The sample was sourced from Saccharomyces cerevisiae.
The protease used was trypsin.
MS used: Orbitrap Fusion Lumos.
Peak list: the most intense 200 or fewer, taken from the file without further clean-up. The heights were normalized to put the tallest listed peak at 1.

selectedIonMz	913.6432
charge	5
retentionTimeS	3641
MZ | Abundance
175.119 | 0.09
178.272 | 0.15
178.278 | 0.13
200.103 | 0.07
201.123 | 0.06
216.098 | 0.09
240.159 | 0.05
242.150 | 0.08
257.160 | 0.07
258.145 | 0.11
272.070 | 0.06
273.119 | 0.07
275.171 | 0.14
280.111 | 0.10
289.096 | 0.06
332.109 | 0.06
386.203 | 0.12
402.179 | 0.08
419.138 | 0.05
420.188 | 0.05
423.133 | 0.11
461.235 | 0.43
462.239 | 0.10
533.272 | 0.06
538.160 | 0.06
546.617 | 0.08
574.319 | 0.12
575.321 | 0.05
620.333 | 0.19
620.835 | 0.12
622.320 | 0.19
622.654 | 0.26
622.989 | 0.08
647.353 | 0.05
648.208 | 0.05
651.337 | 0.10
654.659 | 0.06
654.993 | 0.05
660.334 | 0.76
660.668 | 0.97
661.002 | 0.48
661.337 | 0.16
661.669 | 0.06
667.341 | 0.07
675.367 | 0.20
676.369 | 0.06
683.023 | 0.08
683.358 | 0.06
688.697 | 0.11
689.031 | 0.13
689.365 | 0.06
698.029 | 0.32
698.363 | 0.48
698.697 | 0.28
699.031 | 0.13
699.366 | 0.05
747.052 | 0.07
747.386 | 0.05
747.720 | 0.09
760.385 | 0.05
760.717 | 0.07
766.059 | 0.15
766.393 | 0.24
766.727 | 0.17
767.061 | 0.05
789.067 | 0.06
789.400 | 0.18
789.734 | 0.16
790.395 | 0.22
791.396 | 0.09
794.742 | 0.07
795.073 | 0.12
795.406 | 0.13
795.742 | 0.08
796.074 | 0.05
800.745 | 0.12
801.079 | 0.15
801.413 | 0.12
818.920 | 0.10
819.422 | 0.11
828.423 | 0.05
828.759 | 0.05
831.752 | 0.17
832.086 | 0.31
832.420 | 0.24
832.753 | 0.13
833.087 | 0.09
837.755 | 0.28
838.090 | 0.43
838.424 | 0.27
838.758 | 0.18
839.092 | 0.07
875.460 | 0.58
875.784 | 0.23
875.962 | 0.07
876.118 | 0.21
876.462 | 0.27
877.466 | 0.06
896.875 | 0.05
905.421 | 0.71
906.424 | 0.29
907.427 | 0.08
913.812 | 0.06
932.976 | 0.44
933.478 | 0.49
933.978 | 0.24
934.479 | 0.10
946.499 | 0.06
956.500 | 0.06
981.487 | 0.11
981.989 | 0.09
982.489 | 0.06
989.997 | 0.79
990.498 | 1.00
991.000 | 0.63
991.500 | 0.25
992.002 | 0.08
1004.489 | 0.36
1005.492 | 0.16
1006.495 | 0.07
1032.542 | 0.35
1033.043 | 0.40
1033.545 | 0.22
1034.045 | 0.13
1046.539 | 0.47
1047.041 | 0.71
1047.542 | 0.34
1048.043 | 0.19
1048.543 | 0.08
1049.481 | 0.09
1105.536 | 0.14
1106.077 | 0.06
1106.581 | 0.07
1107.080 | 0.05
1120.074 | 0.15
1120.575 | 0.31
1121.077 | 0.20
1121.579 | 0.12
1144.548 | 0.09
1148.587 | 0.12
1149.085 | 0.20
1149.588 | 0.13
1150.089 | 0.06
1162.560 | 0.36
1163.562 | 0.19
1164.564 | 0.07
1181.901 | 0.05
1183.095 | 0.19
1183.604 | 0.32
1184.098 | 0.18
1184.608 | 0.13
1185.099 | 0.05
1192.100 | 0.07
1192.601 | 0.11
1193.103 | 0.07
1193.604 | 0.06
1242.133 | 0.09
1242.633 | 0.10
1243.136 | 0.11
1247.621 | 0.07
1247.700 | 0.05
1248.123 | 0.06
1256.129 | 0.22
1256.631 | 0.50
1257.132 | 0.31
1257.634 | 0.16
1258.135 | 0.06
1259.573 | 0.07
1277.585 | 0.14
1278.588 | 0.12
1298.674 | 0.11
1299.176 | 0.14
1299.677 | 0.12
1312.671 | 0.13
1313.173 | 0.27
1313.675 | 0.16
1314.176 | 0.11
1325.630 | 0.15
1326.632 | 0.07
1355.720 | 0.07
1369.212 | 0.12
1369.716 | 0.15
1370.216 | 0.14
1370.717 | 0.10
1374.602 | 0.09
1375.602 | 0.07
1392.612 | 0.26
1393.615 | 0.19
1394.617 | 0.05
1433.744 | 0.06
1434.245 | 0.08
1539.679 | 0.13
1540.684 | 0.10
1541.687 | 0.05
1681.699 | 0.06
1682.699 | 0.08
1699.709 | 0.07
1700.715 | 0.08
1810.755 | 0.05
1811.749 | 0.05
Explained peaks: 275.17 -> y2; 461.24 -> y4; 574.32 -> y5; 675.37 -> y6; 790.40 -> y7; 905.42 -> y8; 1004.49 -> y9; 1105.54 -> y10; 1162.56 -> y11; 1277.59 -> y12; 1392.61 -> y13; 1539.68 -> y14; 1699.71 -> y15; 647.35 -> b5; 875.46 -> b7; 946.50 -> b8; 620.33 -> b10²⁺; 818.92 -> b13²⁺; 932.98 -> b15²⁺; 622.32 -> b15³⁺; 990.00 -> b16²⁺; 660.33 -> b16³⁺; 1046.54 -> b17²⁺; 698.03 -> b17³⁺; 1120.07 -> b18²⁺; 747.05 -> b18³⁺; 1148.59 -> b19²⁺; 766.06 -> b19³⁺; 1192.10 -> b20²⁺; 795.07 -> b20³⁺; 1256.13 -> b21²⁺; 837.76 -> b21³⁺; 1312.67 -> b22²⁺; 1369.21 -> b23²⁺; 257.16 -> y2-H2O; 258.15 -> y2-NH3; 386.20 -> y3-H2O; 1144.55 -> y11-H2O; 1259.57 -> y12-H2O; 1374.60 -> y13-H2O; 1681.70 -> y15-H2O; 1682.70 -> y15-NH3; 1810.76 -> y16-NH3; 533.27 -> b9-H2O²⁺; 981.49 -> b16-NH3²⁺; 1183.10 -> b20-H2O²⁺; 1247.62 -> b21-NH3²⁺; 201.12 -> internal TV; 216.10 -> internal SQ; 242.15 -> internal QI; 273.12 -> internal GSQ; 289.10 -> internal QC(+57.02); 332.11 -> internal DDT; 402.18 -> internal IQC(+57.02); 420.19 -> internal FGSQ; 423.13 -> internal C(+57.02)FD; 538.16 -> internal C(+57.02)FDD; 462.24 -> y4+i; 575.32 -> y5+i; 620.84 -> b10²⁺+i; 622.65 -> b15³⁺+i; 622.99 -> b15³⁺+2i; 660.67 -> b16³⁺+i; 661.00 -> b16³⁺+2i; 661.34 -> b16³⁺+3i; 676.37 -> y6+i; 698.36 -> b17³⁺+i; 698.70 -> b17³⁺+2i; 699.03 -> b17³⁺+3i; 747.39 -> b18³⁺+i; 747.72 -> b18³⁺+2i; 766.39 -> b19³⁺+i; 766.73 -> b19³⁺+2i; 767.06 -> b19³⁺+3i; 791.40 -> y7+i; 795.41 -> b20³⁺+i; 795.74 -> b20³⁺+2i; 796.07 -> b20³⁺+3i; 819.42 -> b13²⁺+i; 838.09 -> b21³⁺+i; 838.42 -> b21³⁺+2i; 838.76 -> b21³⁺+3i; 906.42 -> y8+i; 907.43 -> y8+2i; 933.48 -> b15²⁺+i; 933.98 -> b15²⁺+2i; 934.48 -> b15²⁺+3i; 981.99 -> b16-NH3²⁺+i; 982.49 -> b16-NH3²⁺+2i; 990.50 -> b16²⁺+i; 991.00 -> b16²⁺+2i; 991.50 -> b16²⁺+3i; 1005.49 -> y9+i; 1006.50 -> y9+2i; 1047.04 -> b17²⁺+i; 1047.54 -> b17²⁺+2i; 1048.04 -> b17²⁺+3i; 1120.58 -> b18²⁺+i; 1121.08 -> b18²⁺+2i; 1121.58 -> b18²⁺+3i; 1149.09 -> b19²⁺+i; 1149.59 -> b19²⁺+2i; 1150.09 -> b19²⁺+3i; 1163.56 -> y11+i; 1164.56 -> y11+2i; 1183.60 -> b20-H2O²⁺+i; 1184.10 -> b20-H2O²⁺+2i; 1184.61 -> b20-H2O²⁺+3i; 1192.60 -> b20²⁺+i; 1193.10 -> b20²⁺+2i; 1193.60 -> b20²⁺+3i; 1248.12 -> b21-NH3²⁺+i; 1256.63 -> b21²⁺+i; 1257.13 -> b21²⁺+2i; 1257.63 -> b21²⁺+3i; 1278.59 -> y12+i; 1313.17 -> b22²⁺+i; 1313.68 -> b22²⁺+2i; 1314.18 -> b22²⁺+3i; 1369.72 -> b23²⁺+i; 1370.22 -> b23²⁺+2i; 1370.72 -> b23²⁺+3i; 1375.60 -> y13-H2O+i; 1393.62 -> y13+i; 1394.62 -> y13+2i; 1540.68 -> y14+i; 1541.69 -> y14+2i; 1700.72 -> y15+i; 1811.75 -> y16-NH3+i
Sequence: RDIYVLDAHRPWNLDNIFGSQIIQC(+57.02)FDDGTVDDTLGEQK
How sure: 99%
Monoisotopic mass: 4563.1765 Da
Precursor mass error: +0.7 ppm
Intensity explained: 77%
Protein: Cell division control protein 45 (CDC45, Q08032)
Position in protein: 118-156
Protein's organism: Saccharomyces cerevisiae
Order taken from the database: R1-V5, L6-D7, H9-R10, P11-N13, L14-D15, G36-E37, Q38-K39